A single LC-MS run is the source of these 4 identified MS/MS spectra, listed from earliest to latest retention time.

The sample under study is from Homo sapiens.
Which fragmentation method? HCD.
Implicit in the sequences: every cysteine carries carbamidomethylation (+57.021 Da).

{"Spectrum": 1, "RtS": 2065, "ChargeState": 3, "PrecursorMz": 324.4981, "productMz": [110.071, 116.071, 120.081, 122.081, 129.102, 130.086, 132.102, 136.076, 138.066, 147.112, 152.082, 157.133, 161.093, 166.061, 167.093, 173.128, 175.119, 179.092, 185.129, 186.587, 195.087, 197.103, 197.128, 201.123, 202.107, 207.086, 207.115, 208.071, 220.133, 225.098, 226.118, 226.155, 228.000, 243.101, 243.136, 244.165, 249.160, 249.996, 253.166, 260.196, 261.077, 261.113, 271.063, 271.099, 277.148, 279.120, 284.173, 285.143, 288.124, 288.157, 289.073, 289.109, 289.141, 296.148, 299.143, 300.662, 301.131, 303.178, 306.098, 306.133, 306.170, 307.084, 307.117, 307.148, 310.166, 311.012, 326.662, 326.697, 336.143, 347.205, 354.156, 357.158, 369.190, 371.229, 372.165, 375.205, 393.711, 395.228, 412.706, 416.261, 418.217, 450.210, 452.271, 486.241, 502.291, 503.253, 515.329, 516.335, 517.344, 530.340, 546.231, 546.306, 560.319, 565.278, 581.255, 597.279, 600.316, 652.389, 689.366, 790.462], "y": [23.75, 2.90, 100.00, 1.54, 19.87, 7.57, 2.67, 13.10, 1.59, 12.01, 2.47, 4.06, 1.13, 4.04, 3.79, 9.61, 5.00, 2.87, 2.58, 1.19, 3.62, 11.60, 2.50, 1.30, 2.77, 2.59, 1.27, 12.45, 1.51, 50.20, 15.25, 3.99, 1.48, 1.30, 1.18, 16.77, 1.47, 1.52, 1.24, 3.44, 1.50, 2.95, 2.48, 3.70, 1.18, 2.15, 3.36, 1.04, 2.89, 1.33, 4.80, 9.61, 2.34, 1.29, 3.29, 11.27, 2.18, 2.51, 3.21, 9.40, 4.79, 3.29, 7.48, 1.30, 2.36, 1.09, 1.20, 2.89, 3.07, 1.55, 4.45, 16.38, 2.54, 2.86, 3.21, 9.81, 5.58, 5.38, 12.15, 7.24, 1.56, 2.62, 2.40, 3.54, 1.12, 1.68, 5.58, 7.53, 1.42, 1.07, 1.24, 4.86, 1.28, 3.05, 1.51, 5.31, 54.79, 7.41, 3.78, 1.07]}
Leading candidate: FSHPQMPK, 0.99
Modifications: none
Share of listed intensity explained: 61%
Protein's organism: Homo sapiens
Observed mass: 970.472 Da
Fragment ions: 110.071 -> immonium H | 120.081 -> immonium F | 129.102 -> y1-H2O | 130.086 -> y1-NH3 | 147.112 -> y1 | 186.587 -> b3²⁺ | 197.103 -> internal SH-CO | 207.086 -> internal SH-H2O | 207.115 -> a2 | 225.098 -> internal SH | 226.118 -> internal PQ | 226.155 -> y2-H2O | 244.165 -> y2 | 299.143 -> b5²⁺ | 300.662 -> y5²⁺ | 354.156 -> b3-H2O | 357.158 -> internal PQM | 369.190 -> y6²⁺ | 372.165 -> b3 | 375.205 -> y3 | 412.706 -> y7²⁺ | 450.210 -> internal SHPQ | 486.241 -> y4-NH3 | 597.279 -> b5 | 600.316 -> y5

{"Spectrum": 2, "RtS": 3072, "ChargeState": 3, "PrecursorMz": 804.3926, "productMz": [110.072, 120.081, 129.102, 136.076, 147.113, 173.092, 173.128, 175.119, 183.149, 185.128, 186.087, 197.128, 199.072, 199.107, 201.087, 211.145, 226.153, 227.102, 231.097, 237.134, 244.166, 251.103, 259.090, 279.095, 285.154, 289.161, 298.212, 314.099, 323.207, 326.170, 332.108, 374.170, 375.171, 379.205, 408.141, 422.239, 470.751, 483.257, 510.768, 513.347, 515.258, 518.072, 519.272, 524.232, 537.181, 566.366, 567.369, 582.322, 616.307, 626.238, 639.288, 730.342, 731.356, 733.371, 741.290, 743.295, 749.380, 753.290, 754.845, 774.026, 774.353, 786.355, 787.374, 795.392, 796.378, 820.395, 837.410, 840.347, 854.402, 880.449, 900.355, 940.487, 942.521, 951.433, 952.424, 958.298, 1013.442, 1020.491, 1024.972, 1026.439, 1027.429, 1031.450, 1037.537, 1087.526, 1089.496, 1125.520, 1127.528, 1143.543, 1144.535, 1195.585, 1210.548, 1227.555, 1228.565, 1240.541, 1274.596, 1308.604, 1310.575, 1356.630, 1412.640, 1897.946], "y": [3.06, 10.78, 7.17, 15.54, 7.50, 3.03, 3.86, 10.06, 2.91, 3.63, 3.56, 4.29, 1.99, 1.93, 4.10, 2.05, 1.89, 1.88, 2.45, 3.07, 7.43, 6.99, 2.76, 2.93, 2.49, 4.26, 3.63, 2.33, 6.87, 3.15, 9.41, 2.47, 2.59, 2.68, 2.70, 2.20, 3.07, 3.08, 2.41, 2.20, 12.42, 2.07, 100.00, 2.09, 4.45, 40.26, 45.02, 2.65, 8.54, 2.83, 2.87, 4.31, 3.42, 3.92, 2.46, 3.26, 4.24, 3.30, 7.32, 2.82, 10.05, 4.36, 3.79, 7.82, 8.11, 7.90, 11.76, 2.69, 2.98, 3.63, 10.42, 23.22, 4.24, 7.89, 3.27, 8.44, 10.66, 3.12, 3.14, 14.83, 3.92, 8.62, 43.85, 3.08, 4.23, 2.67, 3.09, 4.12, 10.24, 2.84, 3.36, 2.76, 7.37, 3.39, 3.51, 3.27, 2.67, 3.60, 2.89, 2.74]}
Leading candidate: EPEDHYFLLTEPPLNTPENR, 0.99
Modifications: none
Share of listed intensity explained: 42%
Protein's organism: Homo sapiens
Observed mass: 2410.156 Da
Fragment ions: 110.072 -> immonium H | 120.081 -> immonium F | 136.076 -> immonium Y | 175.119 -> y1 | 183.149 -> internal PL-CO | 199.107 -> a2 | 211.145 -> internal PL | 227.102 -> b2 | 231.097 -> internal TE | 289.161 -> y2 | 422.239 -> internal PPLN | 470.751 -> y8²⁺ | 515.258 -> y4 | 519.272 -> y9²⁺ | 616.307 -> y5 | 730.342 -> y6 | 753.290 -> b6-H2O | 900.355 -> b7-H2O | 940.487 -> y8 | 1013.442 -> b8-H2O | 1031.450 -> b8 | 1037.537 -> y9 | 1144.535 -> b9 | 1227.555 -> b10-H2O

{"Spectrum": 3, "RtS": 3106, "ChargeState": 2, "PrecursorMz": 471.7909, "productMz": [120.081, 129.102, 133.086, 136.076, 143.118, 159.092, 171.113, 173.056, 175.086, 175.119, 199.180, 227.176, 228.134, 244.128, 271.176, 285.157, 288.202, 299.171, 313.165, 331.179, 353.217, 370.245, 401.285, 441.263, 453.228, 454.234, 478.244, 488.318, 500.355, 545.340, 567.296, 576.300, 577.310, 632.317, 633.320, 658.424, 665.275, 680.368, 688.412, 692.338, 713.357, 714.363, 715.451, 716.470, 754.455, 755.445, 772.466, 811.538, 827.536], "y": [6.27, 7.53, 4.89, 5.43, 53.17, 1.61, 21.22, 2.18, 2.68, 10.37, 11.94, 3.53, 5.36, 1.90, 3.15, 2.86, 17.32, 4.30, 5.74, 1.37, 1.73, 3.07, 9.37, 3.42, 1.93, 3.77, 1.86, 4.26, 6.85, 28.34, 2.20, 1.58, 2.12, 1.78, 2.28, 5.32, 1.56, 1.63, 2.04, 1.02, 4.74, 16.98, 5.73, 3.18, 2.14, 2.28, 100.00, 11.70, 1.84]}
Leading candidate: AVGGLGSIIR, 0.99
Modifications: none
Share of listed intensity explained: 70%
Protein's organism: Homo sapiens
Observed mass: 941.567 Da
Fragment ions: 143.118 -> a2 | 171.113 -> b2 | 175.119 -> y1 | 199.180 -> internal II-CO | 227.176 -> internal II | 228.134 -> b3 | 271.176 -> y2-NH3 | 285.157 -> b4 | 288.202 -> y2 | 401.285 -> y3 | 488.318 -> y4 | 545.340 -> y5 | 658.424 -> y6 | 715.451 -> y7 | 754.455 -> y8-H2O | 755.445 -> y8-NH3 | 772.466 -> y8

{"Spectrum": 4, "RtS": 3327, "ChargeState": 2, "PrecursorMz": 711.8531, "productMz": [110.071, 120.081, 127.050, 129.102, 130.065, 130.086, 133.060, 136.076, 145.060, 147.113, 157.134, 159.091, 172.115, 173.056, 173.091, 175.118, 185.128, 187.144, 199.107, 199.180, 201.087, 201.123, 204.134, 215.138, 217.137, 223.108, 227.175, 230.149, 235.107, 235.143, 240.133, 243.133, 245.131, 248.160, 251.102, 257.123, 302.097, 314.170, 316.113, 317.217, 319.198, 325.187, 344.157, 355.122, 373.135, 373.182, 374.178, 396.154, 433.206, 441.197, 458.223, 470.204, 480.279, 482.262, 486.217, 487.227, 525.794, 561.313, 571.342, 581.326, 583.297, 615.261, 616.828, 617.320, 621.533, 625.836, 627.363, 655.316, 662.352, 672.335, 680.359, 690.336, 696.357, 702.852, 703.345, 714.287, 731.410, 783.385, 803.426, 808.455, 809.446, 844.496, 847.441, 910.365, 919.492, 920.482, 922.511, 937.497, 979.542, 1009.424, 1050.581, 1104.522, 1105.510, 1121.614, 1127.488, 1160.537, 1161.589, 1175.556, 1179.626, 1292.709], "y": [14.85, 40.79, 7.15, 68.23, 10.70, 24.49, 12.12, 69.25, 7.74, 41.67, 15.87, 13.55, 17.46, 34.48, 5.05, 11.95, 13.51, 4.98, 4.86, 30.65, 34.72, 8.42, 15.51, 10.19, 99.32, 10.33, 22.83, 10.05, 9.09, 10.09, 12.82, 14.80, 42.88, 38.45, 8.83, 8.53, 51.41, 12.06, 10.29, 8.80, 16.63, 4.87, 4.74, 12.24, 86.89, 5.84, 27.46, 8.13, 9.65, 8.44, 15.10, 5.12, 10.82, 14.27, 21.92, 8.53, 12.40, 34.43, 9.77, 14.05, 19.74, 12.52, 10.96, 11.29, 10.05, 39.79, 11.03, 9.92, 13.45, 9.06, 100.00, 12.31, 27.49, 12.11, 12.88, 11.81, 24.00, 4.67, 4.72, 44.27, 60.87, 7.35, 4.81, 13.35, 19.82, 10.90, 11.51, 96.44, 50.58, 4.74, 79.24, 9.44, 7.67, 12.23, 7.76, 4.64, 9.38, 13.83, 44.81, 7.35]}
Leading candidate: GDEAIEKPTYATK, 0.90
Modifications: none
Share of listed intensity explained: 57%
Protein's organism: Homo sapiens
Observed mass: 1421.692 Da
Fragment ions: 129.102 -> y1-H2O | 130.086 -> y1-NH3 | 136.076 -> immonium Y | 145.060 -> a2 | 147.113 -> y1 | 157.134 -> internal AI-CO | 173.056 -> b2 | 173.091 -> internal AT | 185.128 -> internal AI | 199.107 -> internal PT | 201.087 -> internal EA | 215.138 -> internal IE-CO | 230.149 -> y2-H2O | 235.107 -> internal YA | 243.133 -> internal IE | 248.160 -> y2 | 302.097 -> b3 | 314.170 -> internal EAI | 316.113 -> internal DEA | 319.198 -> y3 | 355.122 -> b4-H2O | 373.135 -> b4 | 433.206 -> internal PTYA | 458.223 -> a5 | 482.262 -> y4 | 486.217 -> b5 | 525.794 -> y9²⁺ | 561.313 -> y10²⁺ | 615.261 -> b6 | 616.828 -> y11-H2O²⁺ | 617.320 -> y11-NH3²⁺ | 625.836 -> y11²⁺ | 662.352 -> y6-H2O | 680.359 -> y6 | 702.852 -> precursor-H2O²⁺ | 703.345 -> precursor-NH3²⁺ | 808.455 -> y7 | 919.492 -> y8-H2O | 937.497 -> y8 | 1050.581 -> y9 | 1104.522 -> b10 | 1121.614 -> y10 | 1175.556 -> b11